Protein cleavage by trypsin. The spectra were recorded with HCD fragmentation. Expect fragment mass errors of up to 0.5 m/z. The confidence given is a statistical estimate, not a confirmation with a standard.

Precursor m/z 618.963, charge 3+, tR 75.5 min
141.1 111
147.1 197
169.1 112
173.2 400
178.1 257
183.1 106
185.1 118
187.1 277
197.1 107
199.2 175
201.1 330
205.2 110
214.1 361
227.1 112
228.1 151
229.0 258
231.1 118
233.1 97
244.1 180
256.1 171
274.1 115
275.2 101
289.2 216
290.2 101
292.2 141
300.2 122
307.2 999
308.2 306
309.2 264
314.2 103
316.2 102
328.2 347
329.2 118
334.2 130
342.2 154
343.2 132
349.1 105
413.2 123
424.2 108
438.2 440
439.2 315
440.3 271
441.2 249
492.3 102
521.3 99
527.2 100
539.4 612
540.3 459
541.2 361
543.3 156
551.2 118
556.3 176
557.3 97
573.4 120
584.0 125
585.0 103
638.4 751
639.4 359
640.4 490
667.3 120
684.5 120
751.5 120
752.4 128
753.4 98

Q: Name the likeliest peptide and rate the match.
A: VNNLDQFGESIVTMC(cam)K (99%)

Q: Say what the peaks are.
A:
y1: 147.1
b2-NH3: 197.1
b2: 214.1
a3: 300.2
y2: 307.2
b3: 328.2
a4: 413.2
b4-NH3: 424.2
y3: 438.2
y4-H2O: 521.3
y4: 539.4
b5: 556.3
y5: 638.4
y5 M+1: 639.4
b6-NH3: 667.3
y6: 751.5

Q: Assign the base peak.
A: The ion y2 accounts for m/z 307.2: the last 2 residues (CK), charge 1+.

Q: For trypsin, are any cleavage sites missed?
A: No site was missed.

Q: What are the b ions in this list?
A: b2, b3 and b5.